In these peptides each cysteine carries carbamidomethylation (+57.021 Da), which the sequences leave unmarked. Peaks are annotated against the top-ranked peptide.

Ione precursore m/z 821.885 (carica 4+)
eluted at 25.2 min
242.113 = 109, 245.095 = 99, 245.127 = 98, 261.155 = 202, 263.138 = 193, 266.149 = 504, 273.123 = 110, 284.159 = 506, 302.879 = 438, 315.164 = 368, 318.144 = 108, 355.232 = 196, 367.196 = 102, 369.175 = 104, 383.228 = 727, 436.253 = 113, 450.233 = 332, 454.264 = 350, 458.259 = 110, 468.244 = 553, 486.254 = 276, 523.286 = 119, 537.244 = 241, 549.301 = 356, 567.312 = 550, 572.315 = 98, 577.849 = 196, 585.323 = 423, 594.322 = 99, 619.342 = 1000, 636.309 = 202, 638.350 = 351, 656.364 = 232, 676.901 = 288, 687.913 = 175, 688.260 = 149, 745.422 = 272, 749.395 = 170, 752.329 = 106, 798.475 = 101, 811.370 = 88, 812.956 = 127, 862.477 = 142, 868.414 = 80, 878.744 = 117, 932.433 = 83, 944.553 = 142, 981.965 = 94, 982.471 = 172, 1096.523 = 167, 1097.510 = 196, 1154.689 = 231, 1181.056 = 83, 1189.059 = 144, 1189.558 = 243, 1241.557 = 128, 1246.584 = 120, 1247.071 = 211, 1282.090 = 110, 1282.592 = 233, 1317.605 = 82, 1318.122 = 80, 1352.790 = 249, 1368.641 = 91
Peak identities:
b3	315.16
y21(2+) isotope	1189.56
y23(2+) isotope	1282.59
y2	261.16
y17(2+) isotope	982.47
y19(2+)	1096.52
y21(2+)	1189.06
y22(2+)	1246.58
y24(3+)	878.74
y23(2+)	1282.09
y6(2+)	318.14
y17(2+)	981.97
y14(2+)	811.37
y16(2+)	932.43
y24(2+)	1317.61
Candidate: SQVFSTAADGQTQVEIKVCQGEREMAGDNK picked at isotope +1
Match confidence: moderate
Lower-ranked matches: SQVFSTAADGQ[Deamidated]TQVEIKVCQGEREMAGDNK [very low]
Organism: Mus musculus

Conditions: The sample material stems from Mus musculus. Conditions of this sample: genotype: wild type; treatment: anti-DBT antibody pull-down. Protein digestion was performed with trypsin. The instrument was Q Exactive, and the fragmentation method was HCD.